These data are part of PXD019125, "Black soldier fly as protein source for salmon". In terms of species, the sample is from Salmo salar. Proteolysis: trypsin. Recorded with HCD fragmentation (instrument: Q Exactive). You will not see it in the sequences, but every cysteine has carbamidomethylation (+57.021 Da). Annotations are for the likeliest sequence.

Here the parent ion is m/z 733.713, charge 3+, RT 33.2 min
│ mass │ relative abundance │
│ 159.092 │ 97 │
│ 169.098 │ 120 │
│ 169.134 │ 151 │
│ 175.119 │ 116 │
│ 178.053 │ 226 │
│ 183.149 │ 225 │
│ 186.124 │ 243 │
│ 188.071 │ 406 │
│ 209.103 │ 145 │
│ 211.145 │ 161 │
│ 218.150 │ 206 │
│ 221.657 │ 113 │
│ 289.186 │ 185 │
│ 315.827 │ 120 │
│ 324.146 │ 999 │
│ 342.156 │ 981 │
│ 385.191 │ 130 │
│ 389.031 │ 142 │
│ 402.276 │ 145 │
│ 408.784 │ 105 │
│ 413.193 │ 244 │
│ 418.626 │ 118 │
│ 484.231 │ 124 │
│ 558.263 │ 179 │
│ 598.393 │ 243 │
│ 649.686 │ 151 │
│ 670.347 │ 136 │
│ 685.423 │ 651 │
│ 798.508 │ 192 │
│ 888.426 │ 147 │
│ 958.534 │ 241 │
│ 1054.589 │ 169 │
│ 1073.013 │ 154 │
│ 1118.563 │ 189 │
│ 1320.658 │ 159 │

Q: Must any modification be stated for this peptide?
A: No modification to report.

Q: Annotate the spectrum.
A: 218.150 y2 +AK | 289.186 y3 +A | 598.393 y6 +PVL | 685.423 y7 +S | 798.508 y8 +I | 958.534 y9 +C | 1118.563 y10 +C | 1320.658 y12 +AM | 342.156 b3 +GFH | 413.193 b4 +A | 484.231 b5 +A | 324.146 b3-18 | 183.149 internal-PL-28 | 186.124 internal-GK | 209.103 internal-HA | 211.145 internal-PL

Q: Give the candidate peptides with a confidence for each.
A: GFHAAGKPLAMCCISPVLAAK
Match probability: 0.99

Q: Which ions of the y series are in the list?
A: y2, y3, y6, y7, y8, y9, y10 and y12.

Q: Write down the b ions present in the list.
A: b3, b4 and b5.

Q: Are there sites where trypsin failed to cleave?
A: No.

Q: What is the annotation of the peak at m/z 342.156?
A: You are looking at b3 at m/z 342.156, which corresponds to the first 3 residues (GFH), charge 1+.